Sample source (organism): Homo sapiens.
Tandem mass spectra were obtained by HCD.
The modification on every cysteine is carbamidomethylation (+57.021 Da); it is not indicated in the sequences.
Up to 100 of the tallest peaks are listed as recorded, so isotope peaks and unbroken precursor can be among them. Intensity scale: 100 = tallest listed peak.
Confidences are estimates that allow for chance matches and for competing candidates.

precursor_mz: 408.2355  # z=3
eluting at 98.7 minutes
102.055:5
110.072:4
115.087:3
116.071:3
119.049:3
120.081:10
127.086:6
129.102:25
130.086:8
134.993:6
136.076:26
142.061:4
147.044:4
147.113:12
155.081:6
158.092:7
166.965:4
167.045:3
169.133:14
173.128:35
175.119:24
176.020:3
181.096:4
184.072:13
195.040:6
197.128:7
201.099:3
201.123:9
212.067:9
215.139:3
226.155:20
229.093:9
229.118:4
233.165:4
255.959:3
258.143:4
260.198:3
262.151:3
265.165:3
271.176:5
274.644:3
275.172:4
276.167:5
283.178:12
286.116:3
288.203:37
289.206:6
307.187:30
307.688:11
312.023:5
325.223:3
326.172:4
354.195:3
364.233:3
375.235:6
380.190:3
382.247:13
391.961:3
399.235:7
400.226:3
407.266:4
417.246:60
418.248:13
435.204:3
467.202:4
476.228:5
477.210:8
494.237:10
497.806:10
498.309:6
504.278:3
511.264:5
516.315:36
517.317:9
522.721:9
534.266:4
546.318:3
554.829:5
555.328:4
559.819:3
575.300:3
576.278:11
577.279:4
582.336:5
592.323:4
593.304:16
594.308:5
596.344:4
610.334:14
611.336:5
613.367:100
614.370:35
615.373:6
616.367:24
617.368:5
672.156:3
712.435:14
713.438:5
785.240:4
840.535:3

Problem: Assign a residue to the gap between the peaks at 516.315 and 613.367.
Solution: The gap is 97.052, which matches proline (P), residue mass 97.053.

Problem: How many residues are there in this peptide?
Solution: 11 residues.

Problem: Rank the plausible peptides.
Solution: NNGPKVPVELR (secure, 99%)

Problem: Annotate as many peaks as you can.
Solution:
- 613.367: y5
- 417.246: y3
- 288.203: y2
- 516.315: y4
- 614.370: y5 isotope
- 307.187: y5^2+
- 175.119: y1
- 226.155: PK internal
- 593.304: b6-NH3
- 610.334: b6
- 712.435: y6
- 169.133: VP-CO internal
- 418.248: y3 isotope
- 382.247: GPKV internal
- 283.178: GPK internal
- 307.688: y5^2+ isotope
- 497.806: y9^2+
- 494.237: b5-NH3
- 517.317: y4 isotope
- 229.093: b2
- 212.067: b2-NH3
- 201.123: VE-CO internal
- 158.092: y1-NH3
- 197.128: VP internal
- 399.235: y3-H2O
- 155.081: GP internal
- 127.086: GP-CO internal
- 289.206: y2 isotope
- 615.373: y5 2nd isotope
- 498.309: y9^2+ isotope
- 594.308: b6-NH3 isotope
- 611.336: b6 isotope
- 554.829: y10^2+
- 511.264: b5
- 102.055: imm E
- 271.176: y2-NH3
- 582.336: a6
- 713.438: y6 isotope
- 229.118: VE internal
- 592.323: b6-H2O
- 326.172: PVE internal
- 555.328: y10^2+ isotope
- 596.344: y5-NH3
- 840.535: y7
- 546.318: y10-NH3^2+
- 201.099: a2
- 325.223: PKV internal
- 354.195: b7^2+
- 286.116: b3

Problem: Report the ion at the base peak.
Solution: m/z 613.367, ion y5, the last 5 residues (PVELR), charge 1+.

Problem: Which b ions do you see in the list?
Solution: b2, b3, b5, b6 and b7.

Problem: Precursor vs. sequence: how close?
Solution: The m/z should be 408.2349 in theory, so the error is +1.4 ppm.

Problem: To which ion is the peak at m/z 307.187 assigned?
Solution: m/z 307.187 represents y5^2+, namely the last 5 residues (PVELR), charge 2+.